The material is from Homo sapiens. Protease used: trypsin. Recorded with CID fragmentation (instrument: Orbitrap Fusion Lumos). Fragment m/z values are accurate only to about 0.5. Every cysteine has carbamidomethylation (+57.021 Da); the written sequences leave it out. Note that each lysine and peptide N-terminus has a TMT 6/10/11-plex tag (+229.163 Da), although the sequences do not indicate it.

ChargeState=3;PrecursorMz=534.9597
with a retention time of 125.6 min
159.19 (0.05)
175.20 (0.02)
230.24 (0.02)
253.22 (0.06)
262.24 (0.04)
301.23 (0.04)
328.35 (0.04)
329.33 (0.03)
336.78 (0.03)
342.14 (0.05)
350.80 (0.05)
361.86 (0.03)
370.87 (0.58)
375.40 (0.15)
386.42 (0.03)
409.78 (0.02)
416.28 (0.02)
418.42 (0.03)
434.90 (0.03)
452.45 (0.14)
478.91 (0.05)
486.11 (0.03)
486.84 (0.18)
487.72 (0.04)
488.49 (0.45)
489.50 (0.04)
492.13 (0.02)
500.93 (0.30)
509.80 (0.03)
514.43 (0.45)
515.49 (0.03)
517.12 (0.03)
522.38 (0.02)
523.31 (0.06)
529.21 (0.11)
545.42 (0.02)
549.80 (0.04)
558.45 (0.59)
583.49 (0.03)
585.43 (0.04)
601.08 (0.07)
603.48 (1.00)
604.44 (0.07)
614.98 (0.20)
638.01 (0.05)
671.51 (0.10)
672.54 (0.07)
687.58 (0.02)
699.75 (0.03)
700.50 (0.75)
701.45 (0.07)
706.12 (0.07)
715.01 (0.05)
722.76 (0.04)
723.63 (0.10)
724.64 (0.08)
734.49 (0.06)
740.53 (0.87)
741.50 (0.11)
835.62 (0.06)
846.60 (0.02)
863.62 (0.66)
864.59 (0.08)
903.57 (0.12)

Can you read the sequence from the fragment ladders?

Charge 3+ and m/z 534.9597 put the neutral mass of the precursor at 1601.857 Da.

Reading from the C-terminal end, the y series starts at water plus a proton (19.018):
y1 175.20: +156.18 = R
y2 262.24: +87.04 = S
y3 375.40: +113.16 = L/I
y4 488.49: +113.09 = L/I
y5 603.48: +114.99 = D
y6 740.53: +137.05 = H
y7 903.57: +163.04 = Y
Interval from the last y ion to the full peptide (MH+): 699.29 = a gap that may be K(+229.16) + L/I, after taking off the terminal +229.16 (this step gives no order)

b ions, from the N-terminus, starting at a proton (1.007):
b ion 386.42: +385.41 = a gap that may be R, or G + V, after taking off the terminal +229.16 (this step gives no order)
b ion 514.43: +128.01 = Q
b ion 700.50: +186.07 = W
b ion 863.62: +163.12 = Y

Combined: [385.41 Da]QWYHDLLSR. These steps give only the mass of each gap. Mass does not tell L from I, so L stands for either.

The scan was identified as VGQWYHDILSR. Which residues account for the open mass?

385.41 = (tmt)-VG (calculated 385.253)
The whole peptide comes to 1601.852 Da, against 1601.857 measured.

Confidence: 0.99
Assignments: 603.48 y5, 740.53 y6, 700.50 b4, 863.62 b5, 558.45 b7++, 370.87 y6++, 488.49 y4, 514.43 b3, 500.93 b6++, 614.98 b8++, 375.40 y3, 452.45 y7++, 903.57 y7, 741.50 y6 iso1, 529.21 p-H2O+++, 671.51 b9++, 864.59 b5 iso1, 604.44 y5 iso1, 701.45 b4 iso1, 159.19 immonium W, 715.01 b10++, 638.01 y10++, 489.50 y4 iso1, 262.24 y2, 386.42 b2, 515.49 b3 iso1, 175.20 y1, 545.42 y8++, 846.60 b5-NH3